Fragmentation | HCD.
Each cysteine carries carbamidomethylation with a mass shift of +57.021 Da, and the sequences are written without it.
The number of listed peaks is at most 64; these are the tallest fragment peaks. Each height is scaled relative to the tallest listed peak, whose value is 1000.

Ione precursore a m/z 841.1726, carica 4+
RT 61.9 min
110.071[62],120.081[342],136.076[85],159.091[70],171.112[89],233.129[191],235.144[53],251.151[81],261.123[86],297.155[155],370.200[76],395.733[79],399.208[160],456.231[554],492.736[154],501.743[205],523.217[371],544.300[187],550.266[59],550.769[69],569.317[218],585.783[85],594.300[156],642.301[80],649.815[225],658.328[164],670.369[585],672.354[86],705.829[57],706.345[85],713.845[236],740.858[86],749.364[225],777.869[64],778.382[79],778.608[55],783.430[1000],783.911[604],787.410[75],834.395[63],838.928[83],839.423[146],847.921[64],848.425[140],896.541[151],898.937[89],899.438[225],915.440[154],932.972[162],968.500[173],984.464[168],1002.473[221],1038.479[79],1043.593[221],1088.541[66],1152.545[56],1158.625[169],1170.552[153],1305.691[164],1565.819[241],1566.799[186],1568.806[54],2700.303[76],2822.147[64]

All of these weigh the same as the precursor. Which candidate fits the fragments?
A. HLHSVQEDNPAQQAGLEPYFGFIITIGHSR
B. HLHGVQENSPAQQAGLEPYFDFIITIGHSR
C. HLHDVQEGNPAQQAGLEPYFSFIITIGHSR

(B)

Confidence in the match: 99%
Fragment ions:
mz,ion
110.071,immonium H
120.081,immonium F
136.076,immonium Y
171.112,int GL
233.129,int PY-CO
251.151,b2
261.123,int PY
297.155,int PAQ
370.200,b3-H2O
399.208,y3
456.231,y4
492.736,b9-H2O²⁺
501.743,b9²⁺
523.217,int PYFD
544.300,b5
550.266,b10²⁺
550.769,b10²⁺ isotope
569.317,y5
585.783,b11²⁺
649.815,b12²⁺
670.369,y6
672.354,b6
713.845,b13²⁺
740.858,b14-NH3²⁺
749.364,b14²⁺
777.869,b15²⁺
787.410,y21³⁺
838.928,y14-H2O²⁺
839.423,y14-NH3²⁺
847.921,y14²⁺
896.541,y8
898.937,b17²⁺
915.440,b8
932.972,y16²⁺
968.500,y17²⁺
984.464,b9-H2O
1002.473,b9
1043.593,y9
1152.545,b11-H2O
1158.625,y10
1170.552,b11
1305.691,y11
1565.819,y13